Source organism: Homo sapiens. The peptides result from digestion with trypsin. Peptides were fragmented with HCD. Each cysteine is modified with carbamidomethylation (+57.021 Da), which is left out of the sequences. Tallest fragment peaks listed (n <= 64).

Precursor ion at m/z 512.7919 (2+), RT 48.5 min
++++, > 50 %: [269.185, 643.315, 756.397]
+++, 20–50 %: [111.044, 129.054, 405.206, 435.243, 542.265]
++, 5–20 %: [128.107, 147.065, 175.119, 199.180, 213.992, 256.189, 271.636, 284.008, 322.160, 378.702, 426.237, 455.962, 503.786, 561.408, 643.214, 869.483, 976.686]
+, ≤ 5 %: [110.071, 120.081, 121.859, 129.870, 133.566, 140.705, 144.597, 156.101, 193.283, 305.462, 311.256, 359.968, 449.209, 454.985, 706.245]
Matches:
1. [Acetyl]-LLLTHTER [99%]
Mods: acetylation on the N-terminus
Calculated mass: 1023.5713 Da
Precursor error: -2.0 ppm
Order not fixed by the main ion series: T6-E7
Peak labels:
* 175.12 = y(1)
* 405.21 = y(3)
* 542.27 = y(4)
* 271.64 = y(4)²⁺
* 643.32 = y(5)
* 322.16 = y(5)²⁺
* 756.40 = y(6)
* 378.70 = y(6)²⁺
* 869.48 = y(7)
* 435.24 = y(7)²⁺
* 156.10 = b(1)
* 269.19 = b(2)
* 426.24 = y(7)-H2O²⁺
* 128.11 = a(1)
* 503.79 = precursor-H2O²⁺
* 110.07 = Imm-H